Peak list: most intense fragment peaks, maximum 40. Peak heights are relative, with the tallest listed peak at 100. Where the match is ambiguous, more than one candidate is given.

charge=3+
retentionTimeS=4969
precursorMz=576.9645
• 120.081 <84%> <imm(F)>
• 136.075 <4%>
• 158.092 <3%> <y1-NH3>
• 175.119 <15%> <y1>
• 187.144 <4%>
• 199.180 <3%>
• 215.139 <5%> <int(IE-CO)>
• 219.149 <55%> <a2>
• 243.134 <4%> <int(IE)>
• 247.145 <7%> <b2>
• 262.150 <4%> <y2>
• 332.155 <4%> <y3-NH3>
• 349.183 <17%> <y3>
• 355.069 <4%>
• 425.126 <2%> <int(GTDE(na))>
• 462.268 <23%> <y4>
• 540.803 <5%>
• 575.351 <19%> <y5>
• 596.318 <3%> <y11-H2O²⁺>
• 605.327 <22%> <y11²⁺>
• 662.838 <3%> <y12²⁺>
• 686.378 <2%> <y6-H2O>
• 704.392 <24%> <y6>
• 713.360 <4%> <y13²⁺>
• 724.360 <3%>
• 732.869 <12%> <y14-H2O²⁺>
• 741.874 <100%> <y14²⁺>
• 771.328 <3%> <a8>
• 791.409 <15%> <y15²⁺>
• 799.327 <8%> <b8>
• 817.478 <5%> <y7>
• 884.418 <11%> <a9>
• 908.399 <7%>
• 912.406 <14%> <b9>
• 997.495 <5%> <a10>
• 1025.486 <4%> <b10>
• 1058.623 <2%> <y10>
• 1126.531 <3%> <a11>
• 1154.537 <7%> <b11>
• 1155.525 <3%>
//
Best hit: FVGTDEGALIEILSSR plus a sodium ion in place of a proton (+21.982 Da), site not determined
Certainty: 90%
Close rivals: n/a
Measured neutral mass: 1727.872 Da

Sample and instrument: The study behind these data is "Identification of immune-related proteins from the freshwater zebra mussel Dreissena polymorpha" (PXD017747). The biological source of the sample is Dreissena polymorpha. For digestion, trypsin was used. Instrument: Q Exactive HF.